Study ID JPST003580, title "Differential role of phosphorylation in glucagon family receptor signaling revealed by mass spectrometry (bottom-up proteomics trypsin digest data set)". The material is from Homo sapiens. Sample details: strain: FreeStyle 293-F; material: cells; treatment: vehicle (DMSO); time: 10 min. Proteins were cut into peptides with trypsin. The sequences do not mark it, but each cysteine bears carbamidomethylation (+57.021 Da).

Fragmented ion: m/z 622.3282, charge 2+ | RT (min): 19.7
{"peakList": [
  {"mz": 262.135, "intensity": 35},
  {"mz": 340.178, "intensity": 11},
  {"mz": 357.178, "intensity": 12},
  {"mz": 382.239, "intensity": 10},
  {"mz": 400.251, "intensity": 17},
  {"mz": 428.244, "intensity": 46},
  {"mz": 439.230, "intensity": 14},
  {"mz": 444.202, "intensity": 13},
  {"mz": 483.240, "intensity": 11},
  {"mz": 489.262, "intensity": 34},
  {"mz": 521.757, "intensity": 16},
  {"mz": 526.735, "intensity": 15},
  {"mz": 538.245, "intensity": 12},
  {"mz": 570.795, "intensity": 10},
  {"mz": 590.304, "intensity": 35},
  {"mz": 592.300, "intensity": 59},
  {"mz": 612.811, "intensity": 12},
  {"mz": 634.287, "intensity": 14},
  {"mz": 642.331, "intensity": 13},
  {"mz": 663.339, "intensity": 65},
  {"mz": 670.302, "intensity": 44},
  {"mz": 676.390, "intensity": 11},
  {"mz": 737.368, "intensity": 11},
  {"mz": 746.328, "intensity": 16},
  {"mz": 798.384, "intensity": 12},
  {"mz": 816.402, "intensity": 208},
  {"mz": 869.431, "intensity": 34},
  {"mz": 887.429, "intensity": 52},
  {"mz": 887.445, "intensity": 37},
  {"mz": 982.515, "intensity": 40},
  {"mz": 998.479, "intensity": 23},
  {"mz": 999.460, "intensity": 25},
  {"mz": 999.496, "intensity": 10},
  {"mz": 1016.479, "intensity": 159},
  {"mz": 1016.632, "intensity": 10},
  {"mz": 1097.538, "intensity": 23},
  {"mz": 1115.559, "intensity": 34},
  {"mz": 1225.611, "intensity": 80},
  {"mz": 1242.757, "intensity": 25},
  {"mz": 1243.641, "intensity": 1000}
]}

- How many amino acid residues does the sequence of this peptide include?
  The peptide has 11 residues.

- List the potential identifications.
  1. KVEAPETNIDK, 99%

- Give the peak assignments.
  262.14 is y2 | 340.18 is b3-NH3 | 400.25 is a4 | 428.24 is b4 | 444.20 is int. TNID | 483.24 is b9-NH3++ | 489.26 is y4 | 590.30 is y5 | 670.30 is int. PETNID | 737.37 is b7-H2O | 798.38 is y7-H2O | 816.40 is y7 | 869.43 is b8 | 887.45 is y8 | 982.52 is b9 | 998.48 is y9-H2O | 999.46 is y9-NH3 | 1016.48 is y9 | 1097.54 is b10 | 1115.56 is y10 | 1243.64 is precursor